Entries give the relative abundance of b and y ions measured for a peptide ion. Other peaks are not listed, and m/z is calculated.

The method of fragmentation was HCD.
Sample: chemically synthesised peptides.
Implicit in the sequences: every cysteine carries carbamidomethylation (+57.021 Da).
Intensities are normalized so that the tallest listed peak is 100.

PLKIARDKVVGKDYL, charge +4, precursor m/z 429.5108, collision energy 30
m/z: 132.102 Int.: 93 "y1"
m/z: 211.144 Int.: 46 "b2"
m/z: 295.165 Int.: 18 "y2"
m/z: 308.199 Int.: 8 "b8^3"
m/z: 339.239 Int.: 7 "b3"
m/z: 340.234 Int.: 7 "b6^2"
m/z: 341.222 Int.: 52 "b9^3"
m/z: 347.692 Int.: 9 "y6^2"
m/z: 374.245 Int.: 20 "b10^3"
m/z: 397.748 Int.: 20 "b7^2"
m/z: 410.192 Int.: 4 "y3"
m/z: 435.950 Int.: 9 "b12^3"
m/z: 452.323 Int.: 9 "b4"
m/z: 461.795 Int.: 54 "b8^2"
m/z: 474.293 Int.: 39 "b13^3"
m/z: 502.300 Int.: 64 "y13^3"
m/z: 511.329 Int.: 53 "b9^2"
m/z: 528.647 Int.: 38 "b14^3"
m/z: 538.287 Int.: 17 "y4"
m/z: 539.994 Int.: 37 "y14^3"
m/z: 560.864 Int.: 8 "b10^2"
m/z: 595.309 Int.: 100 "y5"
m/z: 632.356 Int.: 26 "y11^2"
m/z: 653.422 Int.: 22 "b12^2"
m/z: 688.898 Int.: 55 "y12^2"
m/z: 694.377 Int.: 43 "y6"
m/z: 710.935 Int.: 18 "b13^2"
m/z: 752.946 Int.: 18 "y13^2"
m/z: 793.445 Int.: 4 "y7"
m/z: 794.488 Int.: 4 "b7"
m/z: 922.583 Int.: 5 "b8"

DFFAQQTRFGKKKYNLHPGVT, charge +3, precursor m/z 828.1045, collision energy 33
m/z: 110.071 Int.: 11 "imm(H)"
m/z: 120.066 Int.: 3 "y1"
m/z: 219.134 Int.: 10 "y2"
m/z: 263.103 Int.: 58 "b2"
m/z: 276.155 Int.: 3 "y3"
m/z: 373.208 Int.: 100 "y4"
m/z: 410.171 Int.: 33 "b3"
m/z: 481.208 Int.: 8 "b4"
m/z: 510.267 Int.: 8 "y5"
m/z: 514.780 Int.: 2 "y9^2"
m/z: 578.827 Int.: 5 "y10^2"
m/z: 623.351 Int.: 2 "y6"
m/z: 642.875 Int.: 2 "y11^2"
m/z: 727.881 Int.: 7 "b12^2"
m/z: 791.928 Int.: 8 "b13^2"
m/z: 873.494 Int.: 6 "y15^2"
m/z: 900.457 Int.: 12 "y8"
m/z: 930.481 Int.: 3 "b15^2"
m/z: 937.523 Int.: 10 "y16^2"
m/z: 987.023 Int.: 10 "b16^2"
m/z: 994.474 Int.: 6 "b8"
m/z: 1001.553 Int.: 15 "y17^2"
m/z: 1028.552 Int.: 16 "y9"
m/z: 1037.071 Int.: 27 "y18^2"
m/z: 1055.553 Int.: 82 "b17^2"
m/z: 1110.605 Int.: 19 "y19^2"
m/z: 1156.647 Int.: 3 "y10"
m/z: 1326.659 Int.: 6 "b11"

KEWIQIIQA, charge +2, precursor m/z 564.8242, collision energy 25
m/z: 218.114 Int.: 59 "y2"
m/z: 258.145 Int.: 3 "b2"
m/z: 331.198 Int.: 16 "y3"
m/z: 343.187 Int.: 13 "b5^2"
m/z: 399.729 Int.: 21 "b6^2"
m/z: 444.224 Int.: 5 "b3"
m/z: 444.282 Int.: 3 "y4"
m/z: 456.271 Int.: 18 "b7^2"
m/z: 520.300 Int.: 7 "b8^2"
m/z: 557.308 Int.: 17 "b4"
m/z: 572.340 Int.: 7 "y5"
m/z: 685.367 Int.: 35 "b5"
m/z: 798.451 Int.: 100 "b6"
m/z: 911.535 Int.: 97 "b7"
m/z: 1039.594 Int.: 5 "b8"

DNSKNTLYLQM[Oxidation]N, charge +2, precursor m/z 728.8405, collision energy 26
m/z: 133.061 Int.: 12 "y1"
m/z: 230.077 Int.: 12 "b2"
m/z: 280.096 Int.: 100 "y2"
m/z: 408.155 Int.: 71 "y3"
m/z: 521.239 Int.: 53 "y4"
m/z: 525.267 Int.: 12 "b9^2"
m/z: 559.247 Int.: 6 "b5"
m/z: 589.296 Int.: 12 "b10^2"
m/z: 660.295 Int.: 18 "b6"
m/z: 662.814 Int.: 29 "b11^2"
m/z: 684.302 Int.: 71 "y5"
m/z: 773.379 Int.: 53 "b7"
m/z: 797.386 Int.: 12 "y6"
m/z: 936.442 Int.: 53 "b8"
m/z: 1049.526 Int.: 41 "b9"
m/z: 1177.585 Int.: 29 "b10"

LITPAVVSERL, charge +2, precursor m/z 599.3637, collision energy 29
m/z: 227.175 Int.: 83 "b2"
m/z: 288.203 Int.: 3 "y2"
m/z: 328.223 Int.: 35 "b3"
m/z: 417.246 Int.: 3 "y3"
m/z: 435.756 Int.: 99 "y8^2"
m/z: 486.280 Int.: 77 "y9^2"
m/z: 504.278 Int.: 19 "y4"
m/z: 533.816 Int.: 5 "b10^2"
m/z: 595.381 Int.: 1 "b6"
m/z: 603.346 Int.: 34 "y5"
m/z: 702.414 Int.: 20 "y6"
m/z: 773.452 Int.: 18 "y7"
m/z: 870.504 Int.: 100 "y8"
m/z: 971.552 Int.: 51 "y9"
m/z: 1084.636 Int.: 2 "y10"

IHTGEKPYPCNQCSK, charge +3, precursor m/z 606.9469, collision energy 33
m/z: 147.113 Int.: 7 "y1"
m/z: 234.145 Int.: 5 "y2"
m/z: 251.150 Int.: 91 "b2"
m/z: 352.198 Int.: 10 "b3"
m/z: 382.208 Int.: 2 "b7^2"
m/z: 394.175 Int.: 10 "y3"
m/z: 447.184 Int.: 37 "y7^2"
m/z: 463.740 Int.: 5 "b8^2"
m/z: 522.234 Int.: 5 "y4"
m/z: 528.716 Int.: 2 "y8^2"
m/z: 538.262 Int.: 5 "b5"
m/z: 577.242 Int.: 6 "y9^2"
m/z: 592.282 Int.: 1 "b10^2"
m/z: 636.277 Int.: 11 "y5"
m/z: 641.289 Int.: 14 "y10^2"
m/z: 666.357 Int.: 4 "b6"
m/z: 705.811 Int.: 2 "y11^2"
m/z: 734.321 Int.: 16 "y12^2"
m/z: 784.845 Int.: 63 "y13^2"
m/z: 796.308 Int.: 14 "y6"
m/z: 836.864 Int.: 1 "b14^2"
m/z: 853.375 Int.: 6 "y14^2"
m/z: 893.360 Int.: 100 "y7"
m/z: 926.473 Int.: 4 "b8"
m/z: 1056.424 Int.: 9 "y8"
m/z: 1153.476 Int.: 46 "y9"

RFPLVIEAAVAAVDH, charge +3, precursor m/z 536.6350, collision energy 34
m/z: 156.077 Int.: 36 "y1"
m/z: 201.118 Int.: 1 "b3^2"
m/z: 271.104 Int.: 47 "y2"
m/z: 304.177 Int.: 4 "b2"
m/z: 306.161 Int.: 3 "y6^2"
m/z: 307.195 Int.: 4 "b5^2"
m/z: 363.737 Int.: 16 "b6^2"
m/z: 370.172 Int.: 18 "y3"
m/z: 428.258 Int.: 25 "b7^2"
m/z: 441.209 Int.: 30 "y4"
m/z: 463.777 Int.: 21 "b8^2"
m/z: 499.295 Int.: 6 "b9^2"
m/z: 512.246 Int.: 50 "y5"
m/z: 514.314 Int.: 28 "b4"
m/z: 611.315 Int.: 26 "y6"
m/z: 613.382 Int.: 100 "b5"
m/z: 682.352 Int.: 18 "y7"
m/z: 726.466 Int.: 36 "b6"
m/z: 753.389 Int.: 15 "y8"
m/z: 855.509 Int.: 27 "b7"
m/z: 882.432 Int.: 8 "y9"
m/z: 926.546 Int.: 9 "b8"
m/z: 995.516 Int.: 2 "y10"
m/z: 997.583 Int.: 18 "b9"

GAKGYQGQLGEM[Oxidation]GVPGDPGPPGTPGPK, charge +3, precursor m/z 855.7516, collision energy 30
m/z: 244.166 Int.: 1 "y2"
m/z: 301.187 Int.: 1 "y3"
m/z: 375.711 Int.: 16 "y8^2"
m/z: 398.240 Int.: 16 "y4"
m/z: 452.748 Int.: 27 "y10^2"
m/z: 477.246 Int.: 6 "b5"
m/z: 510.261 Int.: 1 "y11^2"
m/z: 587.299 Int.: 62 "y13^2"
m/z: 605.304 Int.: 8 "b6"
m/z: 618.788 Int.: 4 "b12^2"
m/z: 647.298 Int.: 6 "b13^2"
m/z: 653.362 Int.: 8 "y7"
m/z: 662.326 Int.: 2 "b7"
m/z: 665.344 Int.: 1 "y15^2"
m/z: 696.832 Int.: 4 "b14^2"
m/z: 750.414 Int.: 22 "y8"
m/z: 790.384 Int.: 9 "b8"
m/z: 807.436 Int.: 11 "y9"
m/z: 888.435 Int.: 2 "y19^2"
m/z: 903.468 Int.: 12 "b9"
m/z: 904.489 Int.: 100 "y10"
m/z: 960.490 Int.: 2 "b10"
m/z: 1019.516 Int.: 5 "y11"
m/z: 1076.537 Int.: 7 "y12"
m/z: 1089.532 Int.: 6 "b11"
m/z: 1173.590 Int.: 85 "y13"
m/z: 1293.589 Int.: 5 "b13"
m/z: 1329.680 Int.: 5 "y15"
m/z: 1392.658 Int.: 22 "b14"

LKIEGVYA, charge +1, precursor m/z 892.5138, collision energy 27
m/z: 242.186 Int.: 16 "b2"
m/z: 253.118 Int.: 12 "y2"
m/z: 352.187 Int.: 2 "y3"
m/z: 355.270 Int.: 11 "b3"
m/z: 409.208 Int.: 2 "y4"
m/z: 484.313 Int.: 23 "b4"
m/z: 538.251 Int.: 9 "y5"
m/z: 541.334 Int.: 10 "b5"
m/z: 640.403 Int.: 100 "b6"
m/z: 651.335 Int.: 10 "y6"
m/z: 779.430 Int.: 5 "y7"
m/z: 803.466 Int.: 51 "b7"

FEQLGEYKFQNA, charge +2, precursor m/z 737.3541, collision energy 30
m/z: 204.098 Int.: 26 "y2"
m/z: 277.118 Int.: 62 "b2"
m/z: 332.156 Int.: 6 "y3"
m/z: 405.177 Int.: 100 "b3"
m/z: 479.225 Int.: 8 "y4"
m/z: 518.261 Int.: 15 "b4"
m/z: 535.269 Int.: 3 "y9^2"
m/z: 607.320 Int.: 25 "y5"
m/z: 704.325 Int.: 5 "b6"
m/z: 770.383 Int.: 24 "y6"
m/z: 899.426 Int.: 8 "y7"
m/z: 956.447 Int.: 49 "y8"
m/z: 995.483 Int.: 3 "b8"
m/z: 1069.531 Int.: 20 "y9"
m/z: 1142.552 Int.: 3 "b9"
m/z: 1197.590 Int.: 4 "y10"
m/z: 1270.610 Int.: 5 "b10"

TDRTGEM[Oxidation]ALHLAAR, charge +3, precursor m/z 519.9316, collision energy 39
m/z: 175.119 Int.: 37 "y1"
m/z: 217.082 Int.: 3 "b2"
m/z: 246.156 Int.: 7 "y2"
m/z: 284.172 Int.: 59 "y5^2"
m/z: 317.193 Int.: 47 "y3"
m/z: 330.651 Int.: 6 "b6^2"
m/z: 340.714 Int.: 6 "y6^2"
m/z: 373.183 Int.: 6 "b3"
m/z: 376.232 Int.: 3 "y7^2"
m/z: 404.169 Int.: 15 "b7^2"
m/z: 430.277 Int.: 100 "y4"
m/z: 439.687 Int.: 4 "b8^2"
m/z: 474.231 Int.: 1 "b4"
m/z: 531.252 Int.: 6 "b5"
m/z: 542.782 Int.: 1 "y10^2"
m/z: 564.759 Int.: 4 "b10^2"
m/z: 567.336 Int.: 87 "y5"
m/z: 593.306 Int.: 1 "y11^2"
m/z: 660.295 Int.: 32 "b6"
m/z: 680.420 Int.: 14 "y6"
m/z: 751.457 Int.: 7 "y7"
m/z: 807.330 Int.: 9 "b7"
m/z: 878.367 Int.: 13 "b8"
m/z: 991.451 Int.: 9 "b9"

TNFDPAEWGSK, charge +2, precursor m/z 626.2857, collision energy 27
m/z: 147.113 Int.: 1 "y1"
m/z: 216.098 Int.: 76 "b2"
m/z: 234.145 Int.: 1 "y2"
m/z: 291.166 Int.: 7 "y3"
m/z: 363.166 Int.: 10 "b3"
m/z: 387.693 Int.: 15 "y7^2"
m/z: 477.246 Int.: 14 "y4"
m/z: 478.193 Int.: 12 "b4"
m/z: 518.740 Int.: 1 "y9^2"
m/z: 575.762 Int.: 1 "y10^2"
m/z: 606.288 Int.: 5 "y5"
m/z: 646.283 Int.: 1 "b6"
m/z: 677.325 Int.: 5 "y6"
m/z: 774.378 Int.: 100 "y7"
m/z: 889.405 Int.: 31 "y8"
m/z: 1036.473 Int.: 40 "y9"
m/z: 1150.516 Int.: 1 "y10"